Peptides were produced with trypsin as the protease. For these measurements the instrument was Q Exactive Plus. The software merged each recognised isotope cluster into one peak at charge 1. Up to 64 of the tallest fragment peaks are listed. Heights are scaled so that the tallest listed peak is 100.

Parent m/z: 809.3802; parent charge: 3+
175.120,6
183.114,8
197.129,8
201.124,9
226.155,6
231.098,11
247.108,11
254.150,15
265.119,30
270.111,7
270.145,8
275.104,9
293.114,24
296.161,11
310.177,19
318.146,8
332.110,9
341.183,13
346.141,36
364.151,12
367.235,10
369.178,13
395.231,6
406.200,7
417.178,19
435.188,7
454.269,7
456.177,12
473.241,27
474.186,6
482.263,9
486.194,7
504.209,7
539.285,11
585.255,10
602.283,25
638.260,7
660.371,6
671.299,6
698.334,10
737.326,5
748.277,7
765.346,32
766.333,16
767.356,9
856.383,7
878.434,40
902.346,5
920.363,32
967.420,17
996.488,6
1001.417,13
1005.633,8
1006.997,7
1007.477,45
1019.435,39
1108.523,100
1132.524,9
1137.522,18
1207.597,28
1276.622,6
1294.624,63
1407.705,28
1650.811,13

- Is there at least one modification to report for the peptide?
  None.

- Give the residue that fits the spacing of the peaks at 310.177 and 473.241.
  The gap comes to 163.064. The residue that fits is tyrosine (Y), residue mass 163.063.

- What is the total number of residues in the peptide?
  21 residues.

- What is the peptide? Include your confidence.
  EYAASEDPGVISVTEIYEYYK
Assignment confidence: very high
Next best: none in contention

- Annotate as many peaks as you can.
  1108.523 (y8), 1294.624 (y10), 1007.477 (y7), 878.434 (y6), 1019.435 (b10), 346.141 (b3-H2O), 920.363 (b9), 765.346 (y5), 265.119 (a2), 1207.597 (y9), 1407.705 (y11), 473.241 (y3), 602.283 (y4), 293.114 (b2), 417.178 (b4-H2O), 310.177 (y2), 254.150 (int(PGV)), 369.178 (int(DPGV)), 1001.417 (b10-H2O), 364.151 (b3), 456.177 (int(YEY)), 231.098 (int(TE)), 367.235 (int(PGVI)), 585.255 (y4-NH3), 275.104 (b2-H2O), 201.124 (int(IS)), 332.110 (int(SED)), 1132.524 (b11), 183.114 (int(IS-H2O)), 504.209 (b5-H2O), 406.200 (int(EIY)), 435.188 (b4), 748.277 (b7-H2O), 454.269 (int(PGVIS)), 270.111 (int(DPG)), 1276.622 (y10-H2O), 996.488 (y17++)

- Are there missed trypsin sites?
  No.

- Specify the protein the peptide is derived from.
  Transaldolase (tal_2, A0ABD0BTV0), residues 194 to 214 (other genes whose proteins hold it: 1).